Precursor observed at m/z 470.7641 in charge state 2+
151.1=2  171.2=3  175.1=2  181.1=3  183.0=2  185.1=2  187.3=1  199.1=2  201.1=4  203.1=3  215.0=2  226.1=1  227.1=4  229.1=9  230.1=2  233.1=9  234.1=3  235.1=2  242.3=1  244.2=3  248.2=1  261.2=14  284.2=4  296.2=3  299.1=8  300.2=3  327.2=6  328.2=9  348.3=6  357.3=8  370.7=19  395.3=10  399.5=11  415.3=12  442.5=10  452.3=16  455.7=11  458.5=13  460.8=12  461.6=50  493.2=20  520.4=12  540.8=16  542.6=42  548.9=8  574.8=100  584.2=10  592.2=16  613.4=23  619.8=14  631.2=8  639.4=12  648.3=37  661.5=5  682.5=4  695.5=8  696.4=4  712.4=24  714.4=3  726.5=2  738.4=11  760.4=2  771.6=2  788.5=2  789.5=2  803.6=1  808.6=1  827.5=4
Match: IDVAFVDR[Label:13C(6)] (confident, 99%)
Formula: C36[13C]6H67N11O13
Calculated mass: 939.5121 Da
Share of listed intensity explained: 29%
Species: Homo sapiens
Matched peaks: 181.1: y1, 201.1: a2, 229.1: b2, 296.2: y2, 328.2: b3, 395.3: y3, 461.6: parent-H2O++, 542.6: y4, 613.4: y5, 695.5: y6-NH3, 696.4: y6-NH3 isotope, 712.4: y6, 760.4: b7, 827.5: y7

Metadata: This sample is of Homo sapiens origin. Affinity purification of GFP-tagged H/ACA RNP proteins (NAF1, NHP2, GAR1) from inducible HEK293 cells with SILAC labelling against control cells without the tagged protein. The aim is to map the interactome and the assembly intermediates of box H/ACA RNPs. Recorded for this sample: strain: Flp-In T-REx 293; material: cells; time: 3 h induction. For digestion, trypsin was used. Acquisition was done on LTQ Orbitrap Elite. Fragment m/z values are accurate only to about 0.5.